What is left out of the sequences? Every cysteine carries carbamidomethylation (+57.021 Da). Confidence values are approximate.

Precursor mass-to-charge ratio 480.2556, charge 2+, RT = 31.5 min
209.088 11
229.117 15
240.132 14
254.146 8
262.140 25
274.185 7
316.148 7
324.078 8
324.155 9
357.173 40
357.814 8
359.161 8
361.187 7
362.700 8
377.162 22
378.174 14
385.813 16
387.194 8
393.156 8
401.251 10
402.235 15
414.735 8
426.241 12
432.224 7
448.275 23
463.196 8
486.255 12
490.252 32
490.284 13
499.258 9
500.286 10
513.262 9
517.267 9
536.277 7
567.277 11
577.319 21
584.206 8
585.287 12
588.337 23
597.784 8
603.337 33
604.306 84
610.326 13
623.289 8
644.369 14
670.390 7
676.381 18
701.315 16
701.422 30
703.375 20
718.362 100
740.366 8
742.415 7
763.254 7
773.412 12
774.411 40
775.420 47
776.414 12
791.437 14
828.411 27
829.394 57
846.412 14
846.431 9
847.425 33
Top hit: IQDLIDDK - 99%
Molecular formula: C41H70N10O16; Theoretical neutral mass: 958.4971 Da; Intensity explained: 31%; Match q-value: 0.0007; Protein: Pachytene checkpoint protein 2 homolog (TRIP13, Q15645); Location: 236-243; Organism: Homo sapiens; Order not fixed by the main ion series: D7-K8
Labelled peaks:
m/z 262.140: y2
m/z 357.173: b3
m/z 359.161: y3-H2O
m/z 377.162: y3
m/z 490.252: y4
m/z 603.337: y5
m/z 718.362: y6
m/z 828.411: y7-H2O
m/z 829.394: y7-NH3
m/z 846.412: y7

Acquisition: The biological material was derived from Homo sapiens. Conditions of this sample: strain: FreeStyle 293-F; material: cells; treatment: GIP (1-42); dose: 1 µM; time: 10 min. Peptides were generated by digestion with trypsin.